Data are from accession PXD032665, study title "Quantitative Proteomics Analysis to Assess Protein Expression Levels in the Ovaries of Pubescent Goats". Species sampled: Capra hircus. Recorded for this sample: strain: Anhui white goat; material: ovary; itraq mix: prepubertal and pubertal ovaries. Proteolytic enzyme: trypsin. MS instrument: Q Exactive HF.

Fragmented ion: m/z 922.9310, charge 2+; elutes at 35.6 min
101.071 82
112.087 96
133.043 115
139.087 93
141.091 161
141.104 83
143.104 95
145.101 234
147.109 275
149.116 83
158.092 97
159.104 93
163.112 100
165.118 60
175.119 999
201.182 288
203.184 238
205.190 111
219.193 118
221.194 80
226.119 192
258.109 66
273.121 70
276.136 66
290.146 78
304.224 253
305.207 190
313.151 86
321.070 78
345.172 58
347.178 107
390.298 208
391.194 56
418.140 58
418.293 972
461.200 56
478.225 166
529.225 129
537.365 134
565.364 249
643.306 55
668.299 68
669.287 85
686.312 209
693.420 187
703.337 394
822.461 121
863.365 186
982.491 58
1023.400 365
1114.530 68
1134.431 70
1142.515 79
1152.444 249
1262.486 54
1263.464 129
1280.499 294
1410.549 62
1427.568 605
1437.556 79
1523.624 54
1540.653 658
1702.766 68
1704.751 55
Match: [iTRAQ8plex]-LFQEC[Carbamidomethyl]C[Carbamidomethyl]PQSTDR (confidence 99%)
Modifications: an iTRAQ 8-plex tag on the N-terminus, carbamidomethylation on C5 and carbamidomethylation on C6 | Formula: C69[13C]7H121N22[15N]O26S2 | Monoisotopic mass: 1843.8500 Da | Precursor error: -1.4 ppm | Bond coverage: 10 of 11
Annotation:
ion	m/z
immonium Q	101.07
immonium R-NH3	112.09
immonium C(cam)	133.04
y1-NH3	158.09
y1	175.12
int. PQ	226.12
int. QE	258.11
y2-NH3	273.12
int. FQ	276.14
y2	290.15
int. PQS	313.15
int. C[Carbamidomethyl]C[Carbamidomethyl]	321.07
a1	390.30
y3	391.19
int. QEC[Carbamidomethyl]	418.14
b1	418.29
y4-NH3	461.20
y4	478.23
int. PQSTD	529.23
a2	537.37
b2	565.36
y6-NH3	686.31
b3	693.42
y6	703.34
b4	822.46
y7	863.37
b5	982.49
y8	1023.40
a6	1114.53
y9-H2O	1134.43
b6	1142.52
y9	1152.44
y10-H2O	1262.49
y10-NH3	1263.46
y10	1280.50
y11-NH3	1410.55
y11	1427.57